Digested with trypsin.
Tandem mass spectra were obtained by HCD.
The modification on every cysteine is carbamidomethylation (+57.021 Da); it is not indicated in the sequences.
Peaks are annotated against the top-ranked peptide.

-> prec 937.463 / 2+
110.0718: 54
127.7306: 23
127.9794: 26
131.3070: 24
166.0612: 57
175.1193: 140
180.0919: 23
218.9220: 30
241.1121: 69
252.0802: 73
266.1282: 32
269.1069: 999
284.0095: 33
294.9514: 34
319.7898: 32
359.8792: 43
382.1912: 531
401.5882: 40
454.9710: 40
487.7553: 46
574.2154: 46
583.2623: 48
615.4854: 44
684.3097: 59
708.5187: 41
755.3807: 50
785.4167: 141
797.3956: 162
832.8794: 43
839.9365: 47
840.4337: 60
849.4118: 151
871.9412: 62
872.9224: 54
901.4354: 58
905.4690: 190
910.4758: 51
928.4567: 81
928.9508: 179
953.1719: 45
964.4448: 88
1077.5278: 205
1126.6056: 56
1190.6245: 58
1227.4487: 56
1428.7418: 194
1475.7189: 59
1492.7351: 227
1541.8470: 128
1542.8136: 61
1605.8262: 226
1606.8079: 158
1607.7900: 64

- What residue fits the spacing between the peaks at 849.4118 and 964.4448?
  Between the peaks lies a gap of 115.0330, matching aspartate (D), for which the residue mass is 115.0269.

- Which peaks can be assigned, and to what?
  175.1193 y1, 849.4118 y7, 964.4448 y8, 1077.5278 y9, 1190.6245 y10, 1492.7351 y13, 1605.8262 y14, 871.9412 y15++, 269.1069 b2, 382.1912 b3, 583.2623 b5, 684.3097 b6, 797.3956 b7, 910.4758 b8, 785.4167 y7-CH4SO, 1126.6056 y10-CH4SO, 1428.7418 y13-CH4SO, 1475.7189 y13-NH3, 839.9365 y15-CH4SO++, 241.1121 a2, 905.4690 parent-CH4SO++, 928.4567 parent-H2O++, 928.9508 parent-NH3++, 110.0718 H immonium, 840.4337 y15-CH4SO++ M+1

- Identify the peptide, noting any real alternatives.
  - MHLSNTLLDGEM[Oxidation]IIDR: 0.99

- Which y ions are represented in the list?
  y1, y7, y8, y9, y10, y13, y14 and y15.

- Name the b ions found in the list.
  b2, b3, b5, b6, b7 and b8.

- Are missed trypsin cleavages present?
  Zero.

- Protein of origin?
  mRNA-capping enzyme (RNGTT, O60942), residues 335 to 350.